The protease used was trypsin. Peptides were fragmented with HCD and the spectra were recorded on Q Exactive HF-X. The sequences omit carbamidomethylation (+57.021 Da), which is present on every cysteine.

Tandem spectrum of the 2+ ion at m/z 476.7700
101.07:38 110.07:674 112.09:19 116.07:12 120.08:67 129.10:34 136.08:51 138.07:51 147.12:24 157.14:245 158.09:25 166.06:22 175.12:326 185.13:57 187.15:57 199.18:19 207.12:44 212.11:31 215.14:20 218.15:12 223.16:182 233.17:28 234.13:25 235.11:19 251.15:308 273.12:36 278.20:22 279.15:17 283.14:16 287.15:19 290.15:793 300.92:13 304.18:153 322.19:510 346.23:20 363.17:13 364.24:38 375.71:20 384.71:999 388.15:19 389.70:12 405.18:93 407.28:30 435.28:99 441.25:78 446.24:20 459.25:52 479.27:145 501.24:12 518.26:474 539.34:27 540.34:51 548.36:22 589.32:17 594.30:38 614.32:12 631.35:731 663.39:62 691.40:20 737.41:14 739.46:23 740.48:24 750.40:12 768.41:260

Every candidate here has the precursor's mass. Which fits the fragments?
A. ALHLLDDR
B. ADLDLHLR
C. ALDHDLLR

ALHLLDDR, labeled A.

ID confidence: 99%
Fragment ions:
y1: 175.12
y2: 290.15
y3: 405.18
y4: 518.26
y5: 631.35
y6: 768.41
y6++: 384.71
y7++: 441.25
b2: 185.13
b3: 322.19
b4: 435.28
b5: 548.36
b6: 663.39
y1-NH3: 158.09
y2-NH3: 273.12
y3-NH3: 388.15
y4-NH3: 501.24
y5-NH3: 614.32
y6-H2O: 750.40
y6-H2O++: 375.71
b3-H2O: 304.18
a2: 157.14
a4: 407.28
internal-LH-CO: 223.16
internal-LH: 251.15
internal-LHL: 364.24
internal-HLLD: 479.27
Imm-H: 110.07
Imm-R-NH3: 112.09